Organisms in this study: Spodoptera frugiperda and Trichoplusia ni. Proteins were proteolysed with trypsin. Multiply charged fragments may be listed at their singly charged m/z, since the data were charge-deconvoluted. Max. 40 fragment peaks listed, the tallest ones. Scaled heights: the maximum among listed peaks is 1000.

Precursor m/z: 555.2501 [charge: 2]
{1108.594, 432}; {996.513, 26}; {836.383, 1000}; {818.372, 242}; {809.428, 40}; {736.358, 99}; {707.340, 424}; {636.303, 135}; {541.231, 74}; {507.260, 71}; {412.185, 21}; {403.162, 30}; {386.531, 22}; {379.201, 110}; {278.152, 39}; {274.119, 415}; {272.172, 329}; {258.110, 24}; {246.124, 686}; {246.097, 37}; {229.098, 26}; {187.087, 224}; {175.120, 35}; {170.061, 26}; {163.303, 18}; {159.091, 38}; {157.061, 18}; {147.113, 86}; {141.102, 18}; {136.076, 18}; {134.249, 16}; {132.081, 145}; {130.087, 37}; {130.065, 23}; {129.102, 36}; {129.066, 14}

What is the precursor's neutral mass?
1108.486 Da, calculated as (m/z − 1.00728) × 2.

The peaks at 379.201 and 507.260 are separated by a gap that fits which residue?
A residue mass of 128.059, that of glutamine (Q), matches the observed gap of 128.059.

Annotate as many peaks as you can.
129.102 -> y1-H2O; 130.087 -> y1-NH3; 147.113 -> y1; 159.091 -> Imm-W; 246.124 -> a2; 258.110 -> int EQ; 274.119 -> b2; 278.152 -> y2; 379.201 -> y3; 403.162 -> b3; 507.260 -> y4; 636.303 -> y5; 707.340 -> y6; 818.372 -> y7-H2O; 836.383 -> y7

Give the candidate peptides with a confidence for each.
  SWEAEQTMK - high, 99%

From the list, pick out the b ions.
b2 and b3.

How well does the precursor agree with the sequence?
Taking 555.2502 as the calculated m/z, the error equals -0.2 ppm.